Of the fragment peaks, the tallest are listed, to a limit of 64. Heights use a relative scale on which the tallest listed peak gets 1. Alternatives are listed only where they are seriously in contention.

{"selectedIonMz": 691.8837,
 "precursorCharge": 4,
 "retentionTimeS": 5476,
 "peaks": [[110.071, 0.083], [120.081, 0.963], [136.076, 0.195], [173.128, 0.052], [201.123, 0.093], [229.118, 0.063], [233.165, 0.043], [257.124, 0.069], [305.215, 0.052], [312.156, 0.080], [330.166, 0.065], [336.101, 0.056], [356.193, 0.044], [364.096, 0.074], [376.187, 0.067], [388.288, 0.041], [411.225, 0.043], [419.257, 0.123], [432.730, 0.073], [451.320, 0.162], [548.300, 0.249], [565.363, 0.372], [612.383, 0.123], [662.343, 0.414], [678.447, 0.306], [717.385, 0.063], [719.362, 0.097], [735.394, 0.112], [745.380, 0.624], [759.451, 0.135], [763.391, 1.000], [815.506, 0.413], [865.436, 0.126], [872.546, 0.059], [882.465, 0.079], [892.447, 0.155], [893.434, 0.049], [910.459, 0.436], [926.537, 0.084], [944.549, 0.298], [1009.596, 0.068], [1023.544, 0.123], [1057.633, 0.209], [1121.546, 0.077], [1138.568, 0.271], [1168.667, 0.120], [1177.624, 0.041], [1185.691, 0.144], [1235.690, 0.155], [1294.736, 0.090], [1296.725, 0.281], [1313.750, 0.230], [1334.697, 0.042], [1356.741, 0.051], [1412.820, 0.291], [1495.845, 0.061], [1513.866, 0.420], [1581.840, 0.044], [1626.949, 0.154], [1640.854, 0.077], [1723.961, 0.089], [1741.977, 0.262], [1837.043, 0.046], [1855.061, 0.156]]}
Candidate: (tmtpro)-NENTFLDLTVQQIEHLNK(tmtpro) 0.99
Modifications: a TMTpro tag on the N-terminus and a TMTpro tag on K18
Theoretical neutral mass: 2763.5052 Da
Precursor mass error: +0.2 ppm
Explained intensity: 85%
Bonds covered: 17 of 17
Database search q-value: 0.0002
Source protein: UTP--glucose-1-phosphate uridylyltransferase (Ugp2, A0A9K3Y8H8)
Measured neutral mass: 2763.506 Da
Order not fixed by the main ion series: none
Marked peaks: 110.07 imm. H, 120.08 imm. F, 173.13 TV-CO internal, 201.12 TV internal, 229.12 LD internal, 257.12 QQ internal, 305.22 whole tag, 312.16 DLT-H2O internal, 330.17 DLT internal, 356.19 VQQ internal, 376.19 FLD internal, 419.26 b1+, 451.32 y1+, 548.30 b2+, 565.36 y2+, 662.34 b3+, 678.45 y3+, 735.39 a4+, 745.38 b4-H2O+, 763.39 b4+, 815.51 y4+, 882.47 a5+, 892.45 b5-H2O+, 893.43 b5-NH3+, 910.46 b5+, 926.54 y5-H2O+, 944.55 y5+, 1023.54 b6+, 1057.63 y6+, 1121.55 b7-NH3+, 1138.57 b7+, 1168.67 y7-NH3+, 1185.69 y7+, 1296.73 y8-NH3+, 1313.75 y8+, 1334.70 b9-H2O+, 1412.82 y9+, 1495.85 y10-H2O+, 1513.87 y10+, 1626.95 y11+, 1723.96 y12-H2O+, 1741.98 y12+, 1837.04 y13-H2O+, 1855.06 y13+

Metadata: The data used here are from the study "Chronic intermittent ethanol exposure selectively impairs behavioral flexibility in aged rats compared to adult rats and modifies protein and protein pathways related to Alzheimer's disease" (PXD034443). The sample under study is from Rattus norvegicus. Experimental condition: material: hippocampus; time: aged (70 weeks old at start); tmt mix: ethanol gavage and water gavage rats; fraction: 4. Proteolytic enzyme: trypsin. The peptides were measured on Q Exactive HF.